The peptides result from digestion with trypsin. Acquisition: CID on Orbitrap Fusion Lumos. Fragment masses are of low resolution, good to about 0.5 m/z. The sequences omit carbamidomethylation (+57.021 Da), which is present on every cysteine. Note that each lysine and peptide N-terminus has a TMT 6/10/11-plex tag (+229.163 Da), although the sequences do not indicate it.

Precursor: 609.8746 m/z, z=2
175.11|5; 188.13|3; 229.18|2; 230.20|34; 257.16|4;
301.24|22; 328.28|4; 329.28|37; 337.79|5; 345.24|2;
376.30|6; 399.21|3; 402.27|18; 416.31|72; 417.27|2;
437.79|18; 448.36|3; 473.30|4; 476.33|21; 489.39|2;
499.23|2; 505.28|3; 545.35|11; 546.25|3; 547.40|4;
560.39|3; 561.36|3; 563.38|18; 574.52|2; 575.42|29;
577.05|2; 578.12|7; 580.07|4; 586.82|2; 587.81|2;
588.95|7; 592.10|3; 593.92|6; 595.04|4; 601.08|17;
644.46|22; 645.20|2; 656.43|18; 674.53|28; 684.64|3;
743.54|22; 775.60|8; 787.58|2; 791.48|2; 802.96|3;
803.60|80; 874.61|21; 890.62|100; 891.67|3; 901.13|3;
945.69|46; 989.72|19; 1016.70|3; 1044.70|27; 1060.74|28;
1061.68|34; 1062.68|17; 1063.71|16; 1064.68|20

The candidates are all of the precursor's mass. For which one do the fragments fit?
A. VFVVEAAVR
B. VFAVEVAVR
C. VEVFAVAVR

Answer A: VFVVEAAVR. b and y ions matched in the spectrum: 15 for A, 11 for B and 8 for C.

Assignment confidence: firm, 99%
Fragment matches: 175.11 [y(1)], 257.16 [y(2)-NH3], 301.24 [a(1)], 328.28 [y(3)-NH3], 329.28 [b(1)], 345.24 [y(3)], 416.31 [y(4)], 417.27 [y(4) 13C], 448.36 [a(2)], 476.33 [b(2)], 545.35 [y(5)], 546.25 [y(5) 13C], 547.40 [a(3)], 575.42 [b(3)], 601.08 [prec-H2O 2+], 644.46 [y(6)], 656.43 [b(4)-H2O], 674.53 [b(4)], 743.54 [y(7)], 775.60 [a(5)], 803.60 [b(5)], 874.61 [b(6)], 890.62 [y(8)], 891.67 [y(8) 13C], 945.69 [b(7)], 1016.70 [a(8)], 1044.70 [b(8)]